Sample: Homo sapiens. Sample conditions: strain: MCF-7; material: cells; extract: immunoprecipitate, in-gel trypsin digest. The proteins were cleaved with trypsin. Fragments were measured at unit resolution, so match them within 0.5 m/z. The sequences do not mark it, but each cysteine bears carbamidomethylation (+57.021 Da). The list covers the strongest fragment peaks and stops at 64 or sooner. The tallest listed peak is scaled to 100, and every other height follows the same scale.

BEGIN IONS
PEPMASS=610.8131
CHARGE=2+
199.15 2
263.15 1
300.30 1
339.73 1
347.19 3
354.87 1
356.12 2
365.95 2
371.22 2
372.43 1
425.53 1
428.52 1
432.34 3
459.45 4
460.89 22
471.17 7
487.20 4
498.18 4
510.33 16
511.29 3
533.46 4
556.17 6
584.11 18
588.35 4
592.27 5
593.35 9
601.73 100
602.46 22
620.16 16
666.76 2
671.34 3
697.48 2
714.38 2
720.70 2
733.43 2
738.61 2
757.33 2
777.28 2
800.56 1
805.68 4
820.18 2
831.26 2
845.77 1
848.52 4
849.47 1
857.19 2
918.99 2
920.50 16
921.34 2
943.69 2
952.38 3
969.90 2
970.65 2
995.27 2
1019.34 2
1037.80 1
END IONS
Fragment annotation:
y3: 347.19
b3-NH3: 356.12
b4-NH3: 471.17
y5: 533.46
b5-NH3: 584.11
precursor-H2O²⁺: 601.73
y6: 620.16
b6-NH3: 671.34
y8: 848.52
y8 13C: 849.47
Peptide: QPM(ox)DLSSVISK
Certainty: confident, 99%
Calculated mass: 1219.6118 Da; Error: -0.2 ppm; Matched intensity: 48%; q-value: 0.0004; Species: Homo sapiens; Observed mass: 1219.612 Da; Residues whose order the peaks leave open: Q1-M3, D4-L5, S7-V8, I9-K11